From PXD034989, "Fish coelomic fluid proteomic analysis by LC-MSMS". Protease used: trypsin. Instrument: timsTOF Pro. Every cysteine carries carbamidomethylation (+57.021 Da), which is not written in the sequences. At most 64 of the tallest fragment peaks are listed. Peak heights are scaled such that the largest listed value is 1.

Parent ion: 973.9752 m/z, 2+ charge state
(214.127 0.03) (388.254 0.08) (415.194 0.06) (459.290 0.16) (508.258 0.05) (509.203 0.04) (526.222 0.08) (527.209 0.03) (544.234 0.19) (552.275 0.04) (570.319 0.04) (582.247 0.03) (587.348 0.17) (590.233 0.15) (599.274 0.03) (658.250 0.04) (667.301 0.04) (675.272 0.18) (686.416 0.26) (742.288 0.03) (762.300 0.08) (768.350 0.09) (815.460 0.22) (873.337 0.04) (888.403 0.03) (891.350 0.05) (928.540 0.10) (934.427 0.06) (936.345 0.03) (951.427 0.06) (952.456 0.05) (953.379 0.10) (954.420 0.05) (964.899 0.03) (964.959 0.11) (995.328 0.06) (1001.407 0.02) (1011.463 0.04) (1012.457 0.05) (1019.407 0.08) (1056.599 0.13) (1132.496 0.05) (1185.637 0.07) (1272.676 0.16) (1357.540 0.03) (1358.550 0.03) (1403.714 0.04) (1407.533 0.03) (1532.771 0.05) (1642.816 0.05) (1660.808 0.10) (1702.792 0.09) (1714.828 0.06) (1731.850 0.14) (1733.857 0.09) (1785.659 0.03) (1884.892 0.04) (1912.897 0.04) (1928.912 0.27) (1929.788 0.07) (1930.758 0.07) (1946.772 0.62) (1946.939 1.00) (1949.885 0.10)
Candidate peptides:
1. SQAQEMSEQLEVQAGALK, 0.99
Mods: none; Molecular formula: C80H135N23O31S; Mass error: -2.9 ppm; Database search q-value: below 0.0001; From protein: Apolipoprotein E (LOC113059713, H2DFI4); Residues the ladder does not order: S1-Q2, G15-K18
Marked peaks: 388.25 -> y_4, 459.29 -> y_5, 587.35 -> y_6, 686.42 -> y_7, 815.46 -> y_8, 928.54 -> y_9, 1056.60 -> y_10, 1185.64 -> y_11, 1272.68 -> y_12, 1403.71 -> y_13, 1660.81 -> y_15, 1731.85 -> y_16, 415.19 -> b_4, 544.23 -> b_5, 675.27 -> b_6, 762.30 -> b_7, 891.35 -> b_8, 1019.41 -> b_9, 1132.50 -> b_10, 570.32 -> y_6-NH3, 1642.82 -> y_15-H2O, 1714.83 -> y_16-NH3, 526.22 -> b_5-H2O, 527.21 -> b_5-NH3, 658.25 -> b_6-NH3, 873.34 -> b_8-H2O, 964.96 -> prec-H2O²⁺, 1946.94 -> prec